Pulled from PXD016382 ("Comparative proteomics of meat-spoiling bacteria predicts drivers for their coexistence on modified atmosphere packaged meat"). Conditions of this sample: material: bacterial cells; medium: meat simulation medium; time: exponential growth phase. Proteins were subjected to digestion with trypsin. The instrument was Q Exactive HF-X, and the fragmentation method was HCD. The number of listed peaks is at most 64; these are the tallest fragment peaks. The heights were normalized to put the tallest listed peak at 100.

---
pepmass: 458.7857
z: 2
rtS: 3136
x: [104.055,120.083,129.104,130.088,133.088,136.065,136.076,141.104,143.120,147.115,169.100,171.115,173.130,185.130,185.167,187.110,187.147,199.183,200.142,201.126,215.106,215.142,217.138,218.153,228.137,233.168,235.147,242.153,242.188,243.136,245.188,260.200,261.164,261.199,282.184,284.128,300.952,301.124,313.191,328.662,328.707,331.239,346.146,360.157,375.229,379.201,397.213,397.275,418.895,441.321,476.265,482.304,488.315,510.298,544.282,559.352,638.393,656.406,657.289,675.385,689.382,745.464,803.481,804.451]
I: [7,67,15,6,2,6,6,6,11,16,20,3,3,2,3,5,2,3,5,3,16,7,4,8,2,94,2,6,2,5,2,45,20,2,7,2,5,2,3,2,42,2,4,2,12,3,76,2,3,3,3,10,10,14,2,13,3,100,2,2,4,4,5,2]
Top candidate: IFPAIDIK (prob. 0.99)
Modified residues: none
Elemental formula: C45H73N9O11
Calculated mass: 915.5430 Da
Mass error: +15.1 ppm
Share of listed intensity explained: 77%
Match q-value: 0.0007
Measured neutral mass: 915.557 Da
Residues whose order the peaks leave open: none
Annotation: 120.083 [imm F]; 129.104 [y1-H2O]; 130.088 [y1-NH3]; 141.104 [int(PA-CO)]; 147.115 [y1]; 169.100 [int(PA)]; 185.130 [int(AI)]; 233.168 [a2]; 242.188 [y2-H2O]; 260.200 [y2]; 261.164 [b2]; 282.184 [int(PAI)]; 328.707 [y6++]; 375.229 [y3]; 397.213 [int(PAID)]; 488.315 [y4]; 510.298 [int(PAIDI)]; 559.352 [y5]; 638.393 [y6-H2O]; 656.406 [y6]; 803.481 [y7]